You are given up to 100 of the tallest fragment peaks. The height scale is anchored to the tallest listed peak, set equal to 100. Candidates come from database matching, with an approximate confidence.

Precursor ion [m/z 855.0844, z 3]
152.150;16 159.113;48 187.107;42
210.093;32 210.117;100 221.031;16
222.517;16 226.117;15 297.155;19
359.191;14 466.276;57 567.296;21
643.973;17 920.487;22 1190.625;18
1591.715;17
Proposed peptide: SVATAPAQQAAPM[Oxidation]QQM[Oxidation]PQQTPPPR
Chance of being right: 0.60
Other contenders: none found
Precursor neutral mass: 2562.231 Da
Peak assignments:
466.276: y4
920.487: y8
187.107: b2
359.191: b4
159.113: a2
297.155: internal PAQ

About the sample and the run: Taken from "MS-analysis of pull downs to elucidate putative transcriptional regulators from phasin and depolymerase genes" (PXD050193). Sample: Cupriavidus necator H16. Experimental condition: strain: Re2058/pCB113 (derived from H16); material: promoter pull-down eluate from crude protein extract; medium: mineral salts medium with canola oil and urea; treatment: promoter DNA pull-down. Digestion protease: trypsin. Tandem mass spectra were obtained on Q Exactive HF. Note that fragments of known charge are reported as if singly charged.